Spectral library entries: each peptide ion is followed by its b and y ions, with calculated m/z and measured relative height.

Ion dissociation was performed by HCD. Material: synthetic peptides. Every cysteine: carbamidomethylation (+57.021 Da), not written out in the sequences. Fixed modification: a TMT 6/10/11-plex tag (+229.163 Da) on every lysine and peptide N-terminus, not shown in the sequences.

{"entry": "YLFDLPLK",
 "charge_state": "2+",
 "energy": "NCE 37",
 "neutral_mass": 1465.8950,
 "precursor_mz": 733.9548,
 "mz": [376.276, 393.234, 489.360, 506.318, 586.413, 653.386, 699.497, 768.413, 814.524, 881.497, 961.592, 978.550, 1074.676, 1091.634],
 "intensity": [39, 53, 5, 33, 87, 12, 49, 100, 12, 29, 13, 3, 10, 4],
 "label": ["y1", "b1", "y2", "b2", "y3", "b3", "y4", "b4", "y5", "b5", "y6", "b6", "y7", "b7"]}

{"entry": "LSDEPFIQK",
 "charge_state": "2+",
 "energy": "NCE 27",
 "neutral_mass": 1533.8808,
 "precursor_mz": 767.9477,
 "mz": [343.254, 376.276, 430.286, 431.273, 504.334, 545.313, 617.418, 674.356, 764.487, 771.409, 861.540, 918.477, 990.582, 1031.561, 1105.609, 1159.620, 1192.641],
 "intensity": [36, 27, 10, 2, 25, 100, 9, 56, 4, 3, 47, 9, 45, 12, 5, 9, 20],
 "label": ["b1", "y1", "b2", "y5^2", "y2", "b3", "y3", "b4", "y4", "b5", "y5", "b6", "y6", "b7", "y7", "b8", "y8"]}

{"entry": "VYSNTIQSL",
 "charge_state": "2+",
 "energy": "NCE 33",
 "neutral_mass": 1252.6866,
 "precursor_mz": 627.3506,
 "mz": [132.102, 219.134, 329.239, 347.193, 492.302, 561.324, 579.334, 693.377, 794.425, 907.509, 1035.567],
 "intensity": [15, 24, 6, 13, 9, 2, 8, 28, 100, 49, 17],
 "label": ["y1", "y2", "b1", "y3", "b2", "y5", "b3", "b4", "b5", "b6", "b7"]}

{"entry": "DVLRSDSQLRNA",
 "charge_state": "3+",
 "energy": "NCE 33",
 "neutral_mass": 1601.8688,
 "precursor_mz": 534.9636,
 "mz": [345.197, 357.229, 444.266, 458.258, 501.775, 557.350, 565.804, 622.346, 629.847, 688.374, 890.433],
 "intensity": [29, 14, 29, 100, 14, 14, 36, 14, 29, 36, 7],
 "label": ["b1", "b4^2", "b2", "b6^2", "b7^2", "b3", "b8^2", "b9^2", "y11^2", "y6", "y8"]}

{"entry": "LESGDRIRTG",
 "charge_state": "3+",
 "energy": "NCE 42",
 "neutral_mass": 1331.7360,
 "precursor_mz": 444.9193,
 "mz": [177.087, 301.690, 333.188, 343.254, 431.230, 444.243, 446.272, 472.297, 495.752, 559.329, 616.350, 731.377],
 "intensity": [18, 52, 29, 100, 41, 31, 44, 68, 15, 20, 15, 25],
 "label": ["y2", "y5^2", "y3", "b1", "y8^2", "b6^2", "y4", "b2", "y9^2", "b3", "b4", "b5"]}

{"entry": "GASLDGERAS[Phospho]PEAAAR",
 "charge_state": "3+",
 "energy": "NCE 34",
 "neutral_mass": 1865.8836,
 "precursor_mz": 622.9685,
 "mz": [175.119, 246.156, 287.192, 307.666, 317.193, 358.229, 388.230, 445.261, 504.735, 508.272, 517.273, 543.791, 597.767, 614.326, 627.290, 673.372, 730.393, 740.338, 775.856, 811.375, 859.436, 1086.574],
 "intensity": [43, 3, 4, 3, 5, 3, 19, 8, 4, 23, 3, 11, 28, 100, 3, 54, 5, 6, 4, 3, 4, 6],
 "label": ["y1", "y2", "b1", "y6^2", "y3", "b2", "y4", "b3", "y9^2", "b8^2", "y5", "b9^2", "y11^2", "y6", "b10^2", "b5", "b6", "b12^2", "b13^2", "b14^2", "b7", "b9"]}

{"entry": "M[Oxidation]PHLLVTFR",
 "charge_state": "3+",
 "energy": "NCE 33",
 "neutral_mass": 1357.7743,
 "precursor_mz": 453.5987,
 "mz": [175.119, 306.162, 322.187, 362.704, 374.739, 377.206, 419.246, 423.235, 443.269, 468.781, 474.258, 491.795, 522.303, 611.317, 635.388, 724.401, 748.472, 885.531, 982.583],
 "intensity": [18, 94, 6, 33, 1, 16, 13, 33, 3, 3, 2, 5, 76, 25, 100, 1, 36, 1, 1],
 "label": ["y1", "b3^2", "y2", "b4^2", "y6^2", "b1", "b5^2", "y3", "y7^2", "b6^2", "b2", "y8^2", "y4", "b3", "y5", "b4", "y6", "y7", "y8"]}

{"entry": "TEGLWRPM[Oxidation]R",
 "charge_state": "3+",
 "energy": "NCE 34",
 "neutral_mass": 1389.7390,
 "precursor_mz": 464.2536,
 "mz": [175.119, 210.107, 331.218, 460.260, 466.250, 486.777, 517.282, 535.303, 608.821, 630.366, 816.445],
 "intensity": [48, 5, 11, 42, 16, 47, 100, 9, 14, 84, 10],
 "label": ["y1", "y3^2", "b1", "b2", "y7^2", "b6^2", "b3", "b7^2", "b8^2", "b4", "b5"]}

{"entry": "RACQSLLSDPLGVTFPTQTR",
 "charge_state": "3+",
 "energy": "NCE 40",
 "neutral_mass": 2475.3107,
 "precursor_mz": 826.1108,
 "mz": [175.119, 276.167, 301.666, 373.202, 386.271, 404.225, 416.718, 457.308, 473.261, 505.273, 529.803, 573.319, 602.326, 617.339, 630.832, 679.358, 735.900, 745.398, 749.394, 764.411, 832.430, 850.442, 945.514, 949.510, 1006.532, 1058.598, 1119.616, 1145.630, 1151.607, 1216.668, 1260.657, 1331.695, 1418.727],
 "intensity": [22, 4, 4, 3, 7, 5, 39, 2, 38, 5, 26, 11, 40, 3, 100, 10, 4, 6, 23, 9, 18, 42, 19, 13, 57, 8, 19, 7, 3, 50, 50, 2, 3],
 "label": ["y1", "y2", "y5^2", "b4^2", "b1", "y3", "b5^2", "b2", "b6^2", "y4", "b7^2", "b8^2", "y5", "b3", "b9^2", "b10^2", "b11^2", "b4", "y6", "b12^2", "b5", "y7", "b6", "y8", "y9", "b7", "y10", "b8", "b19^2", "y11", "b9", "y12", "y13"]}